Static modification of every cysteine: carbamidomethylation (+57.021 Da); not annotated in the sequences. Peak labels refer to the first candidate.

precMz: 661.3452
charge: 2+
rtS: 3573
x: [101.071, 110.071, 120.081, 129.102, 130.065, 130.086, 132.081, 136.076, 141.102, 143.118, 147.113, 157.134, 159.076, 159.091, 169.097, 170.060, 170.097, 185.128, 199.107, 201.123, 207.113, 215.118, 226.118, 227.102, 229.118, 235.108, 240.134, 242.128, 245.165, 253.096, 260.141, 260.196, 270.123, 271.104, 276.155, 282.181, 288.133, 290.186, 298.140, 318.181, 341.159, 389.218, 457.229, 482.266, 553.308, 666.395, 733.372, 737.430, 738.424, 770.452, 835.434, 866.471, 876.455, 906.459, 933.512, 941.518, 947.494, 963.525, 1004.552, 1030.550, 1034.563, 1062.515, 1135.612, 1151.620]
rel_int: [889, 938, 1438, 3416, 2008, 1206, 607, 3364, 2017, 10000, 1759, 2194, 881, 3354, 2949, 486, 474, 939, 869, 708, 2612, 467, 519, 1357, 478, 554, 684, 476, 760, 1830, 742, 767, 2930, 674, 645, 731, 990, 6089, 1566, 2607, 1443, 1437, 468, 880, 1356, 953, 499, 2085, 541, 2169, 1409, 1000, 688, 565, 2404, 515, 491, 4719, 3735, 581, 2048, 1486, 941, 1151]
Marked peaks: 147.113: y1 | 553.308: y4 | 666.395: y5 | 737.430: y6 | 866.471: y7 | 963.525: y8 | 482.266: y8++ | 1034.563: y9 | 1135.612: y10 | 288.133: b2 | 129.102: y1-H2O | 130.086: y1-NH3 | 270.123: b2-H2O | 341.159: b3-H2O | 260.141: a2 | 298.140: internal APE | 136.076: immonium Y | 159.091: immonium W
Interpretation: WTAPEAISYRK [99%]
Mods: none; Molecular formula: C61H92N16O17; Precursor error: -5.1 ppm; Share of listed intensity explained: 34%; Cleavages seen: 8 of 10; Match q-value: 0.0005

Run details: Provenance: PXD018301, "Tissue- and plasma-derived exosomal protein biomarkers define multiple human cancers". The study's record names Homo sapiens and Mus musculus. Experimental condition: strain: Pan02 (pancreatic cancer cell line); material: exosomes from cell culture supernatant; extract: sequential ultracentrifugation, tryptic digest. Cleavage enzyme: trypsin. Tandem mass spectra were obtained by HCD.